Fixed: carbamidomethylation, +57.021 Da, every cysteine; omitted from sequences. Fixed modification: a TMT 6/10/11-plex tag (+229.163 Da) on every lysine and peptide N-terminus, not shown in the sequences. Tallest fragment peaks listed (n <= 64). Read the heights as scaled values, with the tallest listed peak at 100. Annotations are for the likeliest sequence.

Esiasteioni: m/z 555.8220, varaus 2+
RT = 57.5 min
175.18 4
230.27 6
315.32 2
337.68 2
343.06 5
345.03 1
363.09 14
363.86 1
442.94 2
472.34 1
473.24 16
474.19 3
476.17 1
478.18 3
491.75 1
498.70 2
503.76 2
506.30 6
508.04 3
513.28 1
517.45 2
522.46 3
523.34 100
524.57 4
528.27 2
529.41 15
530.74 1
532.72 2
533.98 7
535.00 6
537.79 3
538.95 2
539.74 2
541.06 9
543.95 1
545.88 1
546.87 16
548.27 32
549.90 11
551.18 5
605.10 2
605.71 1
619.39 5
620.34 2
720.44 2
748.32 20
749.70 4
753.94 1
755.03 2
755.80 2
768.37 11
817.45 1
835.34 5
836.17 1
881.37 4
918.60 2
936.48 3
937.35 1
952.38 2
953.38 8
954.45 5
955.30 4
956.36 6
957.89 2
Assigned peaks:
ion	m/z
y1 +R	175.18
y3 +ST	363.09
y6 +YLE	768.37
b1 +L	343.06
b2 +Y	506.30
b3 +L	619.39
b4 +E	748.32
b5 +S	835.34
b6 +T	936.48
a1	315.32
a2	478.18
p-18^2+	546.87
b3 M+1	620.34
b5 M+1	836.17
b6 M+1	937.35
Candidates:
#1 LYLESTR | 0.99
Calculated monoisotopic mass: 1109.6284 Da
Precursor error: +1.0 ppm
Intensity explained: 25%
Backbone bonds with an ion: 6 of 6
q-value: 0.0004

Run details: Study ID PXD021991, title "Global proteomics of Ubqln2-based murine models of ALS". Species in the dataset: Homo sapiens and Mus musculus. Experimental condition: material: hippocampus; tmt channels: Ubqln2 knockout and wild type littermates mixed; method: TMT10-plex SPS-MS3, Orbitrap Fusion; fraction: 10. Enzyme: trypsin. Frag. method: CID. Fragment tolerance: 0.5 m/z.